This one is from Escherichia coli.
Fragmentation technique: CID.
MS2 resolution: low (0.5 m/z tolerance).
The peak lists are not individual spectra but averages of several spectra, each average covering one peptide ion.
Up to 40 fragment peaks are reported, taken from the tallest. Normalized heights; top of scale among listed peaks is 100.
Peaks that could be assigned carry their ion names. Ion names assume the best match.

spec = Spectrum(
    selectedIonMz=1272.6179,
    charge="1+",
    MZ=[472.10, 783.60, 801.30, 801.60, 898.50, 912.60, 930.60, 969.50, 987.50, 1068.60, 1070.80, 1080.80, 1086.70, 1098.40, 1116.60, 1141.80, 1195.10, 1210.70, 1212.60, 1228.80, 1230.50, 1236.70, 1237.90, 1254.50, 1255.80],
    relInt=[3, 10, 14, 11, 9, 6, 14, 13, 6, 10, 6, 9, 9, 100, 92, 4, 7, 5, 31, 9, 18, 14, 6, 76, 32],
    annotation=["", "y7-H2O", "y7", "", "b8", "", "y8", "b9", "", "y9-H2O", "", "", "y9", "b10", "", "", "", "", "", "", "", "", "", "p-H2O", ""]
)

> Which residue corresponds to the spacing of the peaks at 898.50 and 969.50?
Difference 71.00, in line with alanine (A) (residue mass 71.04).

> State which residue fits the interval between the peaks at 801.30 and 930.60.
That is a gap of 129.30, so it matches glutamate (E) (residue mass 129.04).

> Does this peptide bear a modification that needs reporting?
No modification to report.

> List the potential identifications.
GEREPVTEAER
Confidence in the match: 0.99

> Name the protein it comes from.
Macrodomain Ori protein (maoP, P0ADN2), residues 66 to 76.

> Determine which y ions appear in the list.
y7, y8 and y9.